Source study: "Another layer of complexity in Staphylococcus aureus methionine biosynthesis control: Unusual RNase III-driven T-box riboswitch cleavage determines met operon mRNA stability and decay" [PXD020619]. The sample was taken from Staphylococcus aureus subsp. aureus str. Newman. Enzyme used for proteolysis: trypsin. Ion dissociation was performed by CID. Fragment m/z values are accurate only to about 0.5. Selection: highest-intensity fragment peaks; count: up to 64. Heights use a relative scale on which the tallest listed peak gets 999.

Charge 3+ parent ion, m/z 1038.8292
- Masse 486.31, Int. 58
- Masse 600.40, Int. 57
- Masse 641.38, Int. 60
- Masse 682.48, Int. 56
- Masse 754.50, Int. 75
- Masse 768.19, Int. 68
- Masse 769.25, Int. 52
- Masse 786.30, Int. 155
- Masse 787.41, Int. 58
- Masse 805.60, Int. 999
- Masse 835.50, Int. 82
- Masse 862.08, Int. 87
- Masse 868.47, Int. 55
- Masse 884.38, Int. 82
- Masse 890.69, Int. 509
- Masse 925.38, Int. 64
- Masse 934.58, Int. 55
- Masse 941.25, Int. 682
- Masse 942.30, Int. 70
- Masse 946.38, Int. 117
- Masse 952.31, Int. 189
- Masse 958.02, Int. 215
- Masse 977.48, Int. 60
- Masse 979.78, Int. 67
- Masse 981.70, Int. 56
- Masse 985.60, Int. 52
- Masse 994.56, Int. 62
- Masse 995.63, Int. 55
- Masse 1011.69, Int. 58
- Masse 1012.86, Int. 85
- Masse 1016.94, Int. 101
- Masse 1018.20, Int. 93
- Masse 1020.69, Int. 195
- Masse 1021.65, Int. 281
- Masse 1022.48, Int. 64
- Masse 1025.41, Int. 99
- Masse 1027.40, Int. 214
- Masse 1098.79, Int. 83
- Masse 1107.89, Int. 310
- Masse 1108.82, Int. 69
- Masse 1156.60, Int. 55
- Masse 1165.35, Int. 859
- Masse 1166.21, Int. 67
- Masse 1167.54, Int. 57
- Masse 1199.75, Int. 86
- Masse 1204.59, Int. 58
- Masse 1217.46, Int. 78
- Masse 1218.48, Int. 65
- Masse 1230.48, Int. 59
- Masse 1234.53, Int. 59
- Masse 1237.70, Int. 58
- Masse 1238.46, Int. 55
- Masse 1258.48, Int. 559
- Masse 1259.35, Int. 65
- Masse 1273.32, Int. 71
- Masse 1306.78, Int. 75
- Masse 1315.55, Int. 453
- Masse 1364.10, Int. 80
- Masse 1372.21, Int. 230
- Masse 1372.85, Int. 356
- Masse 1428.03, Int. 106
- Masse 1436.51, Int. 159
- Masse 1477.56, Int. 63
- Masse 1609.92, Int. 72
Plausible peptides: {"(cam)-DAQNNWDFWTGLPEALHQVTILMSDR": "70%"}
Assignments:
ion	m/z
y7	835.50
y8	934.58
y10	1199.75
y14	1609.92
y14^2	805.60
y15^2	862.08
y16^2	890.69
y17^2	941.25
y19^2	1107.89
y20^2	1165.35
y21^2	1258.48
y22^2	1315.55
y23^2	1372.21
y24^2	1436.51
y24^3	958.02
b4	486.31
b6	786.30
b9	1234.53
b17^2	1027.40
y19-H2O^2	1098.79
b7-NH3	884.38
b9-NH3	1217.46
b17-H2O^2	1018.20
y18-H2O^2 or y18-NH3^2	1025.41
b6 isotope	787.41
b9-NH3 isotope	1218.48